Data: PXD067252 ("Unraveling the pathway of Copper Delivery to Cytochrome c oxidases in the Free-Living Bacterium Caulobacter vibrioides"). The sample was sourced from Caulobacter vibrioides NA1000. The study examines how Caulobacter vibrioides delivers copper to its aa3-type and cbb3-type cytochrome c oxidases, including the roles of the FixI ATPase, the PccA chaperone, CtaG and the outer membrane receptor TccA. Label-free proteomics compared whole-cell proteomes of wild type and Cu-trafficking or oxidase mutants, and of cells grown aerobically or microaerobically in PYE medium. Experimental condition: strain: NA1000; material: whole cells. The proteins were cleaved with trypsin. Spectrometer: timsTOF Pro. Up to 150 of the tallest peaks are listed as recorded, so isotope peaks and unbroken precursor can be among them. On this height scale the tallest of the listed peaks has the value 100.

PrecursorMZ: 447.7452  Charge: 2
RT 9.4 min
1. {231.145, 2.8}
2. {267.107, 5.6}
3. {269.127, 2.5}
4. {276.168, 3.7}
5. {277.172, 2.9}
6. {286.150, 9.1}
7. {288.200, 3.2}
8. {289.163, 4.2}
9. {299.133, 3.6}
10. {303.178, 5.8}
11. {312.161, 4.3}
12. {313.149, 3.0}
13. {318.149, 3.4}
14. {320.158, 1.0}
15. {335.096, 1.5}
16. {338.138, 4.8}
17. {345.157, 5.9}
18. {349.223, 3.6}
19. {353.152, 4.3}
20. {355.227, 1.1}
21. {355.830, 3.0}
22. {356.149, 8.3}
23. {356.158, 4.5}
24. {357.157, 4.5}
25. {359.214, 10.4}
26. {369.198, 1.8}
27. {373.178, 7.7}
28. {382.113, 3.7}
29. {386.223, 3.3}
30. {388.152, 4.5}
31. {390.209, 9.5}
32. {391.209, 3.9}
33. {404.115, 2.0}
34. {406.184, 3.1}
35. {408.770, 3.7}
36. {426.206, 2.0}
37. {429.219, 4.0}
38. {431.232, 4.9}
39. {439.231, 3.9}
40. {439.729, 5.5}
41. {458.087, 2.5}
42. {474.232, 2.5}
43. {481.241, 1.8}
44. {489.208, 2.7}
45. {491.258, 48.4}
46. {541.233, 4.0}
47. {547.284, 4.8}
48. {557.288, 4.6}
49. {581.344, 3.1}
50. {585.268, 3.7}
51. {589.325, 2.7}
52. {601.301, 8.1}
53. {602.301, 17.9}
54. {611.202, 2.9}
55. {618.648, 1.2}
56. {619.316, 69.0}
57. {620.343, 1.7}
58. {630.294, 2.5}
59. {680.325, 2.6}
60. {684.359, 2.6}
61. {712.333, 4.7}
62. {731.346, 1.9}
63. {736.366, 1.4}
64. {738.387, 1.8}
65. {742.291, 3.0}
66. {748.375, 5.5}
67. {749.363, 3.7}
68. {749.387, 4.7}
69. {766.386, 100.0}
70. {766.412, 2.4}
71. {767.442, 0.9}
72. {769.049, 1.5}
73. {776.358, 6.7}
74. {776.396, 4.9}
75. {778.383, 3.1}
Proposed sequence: KFQTSQR 98%
Modifications: none | Chemical formula: C38H63N13O12 | Error: +4.4 ppm | Bonds covered: 5 of 6 | Source protein: Bacterial ceramide synthase (bcerS, A0A0H3C8X0) | Protein positions: 320-326 | Species: Caulobacter vibrioides | Measured neutral mass: 893.476 Da | Order not fixed by the main ion series: Q6-R7
Annotation:
- b2, 276.17
- y2-NH3, 286.15
- y2, 303.18
- b3-H2O, 386.22
- y3, 390.21
- y3 M+1, 391.21
- precursor-NH3 2+, 439.23
- y4-NH3, 474.23
- y4, 491.26
- y5-H2O, 601.30
- y5, 619.32
- y6-H2O, 748.38
- y6-NH3, 749.36
- y6, 766.39